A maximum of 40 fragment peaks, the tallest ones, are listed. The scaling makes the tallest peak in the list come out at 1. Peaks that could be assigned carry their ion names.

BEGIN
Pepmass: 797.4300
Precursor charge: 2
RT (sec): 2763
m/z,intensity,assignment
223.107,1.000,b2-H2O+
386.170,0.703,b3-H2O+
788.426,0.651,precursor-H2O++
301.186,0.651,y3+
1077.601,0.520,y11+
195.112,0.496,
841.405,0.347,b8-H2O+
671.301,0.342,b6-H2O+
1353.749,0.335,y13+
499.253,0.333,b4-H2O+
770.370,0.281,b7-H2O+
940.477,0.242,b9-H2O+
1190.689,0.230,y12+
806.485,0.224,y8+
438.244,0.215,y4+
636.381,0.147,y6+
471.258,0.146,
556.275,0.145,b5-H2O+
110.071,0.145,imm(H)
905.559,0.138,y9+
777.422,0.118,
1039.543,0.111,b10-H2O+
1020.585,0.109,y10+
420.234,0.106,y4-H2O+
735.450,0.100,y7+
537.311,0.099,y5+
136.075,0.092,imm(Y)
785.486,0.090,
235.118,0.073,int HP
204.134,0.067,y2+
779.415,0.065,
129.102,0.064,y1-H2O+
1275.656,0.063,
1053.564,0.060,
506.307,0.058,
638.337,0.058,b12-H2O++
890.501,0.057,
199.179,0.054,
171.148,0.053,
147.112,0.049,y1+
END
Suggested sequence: (ac)-TPYLGDVAVVVHPGK
Confidence: 99%
Modified residues: acetylation on the N-terminus
Monoisotopic mass: 1592.8562 Da
Matched intensity: 86%
Cleavages seen: 13 of 14
Source protein: Dihydropyrimidinase-related protein 5 (DPYSL5, Q9BPU6)
Location: 490-504
Precursor neutral mass: 1592.845 Da
Stretches of unproven order: T1-P2

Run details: Sampled organism(s): Homo sapiens. Proteolytic enzyme: trypsin. Acquired with HCD fragmentation.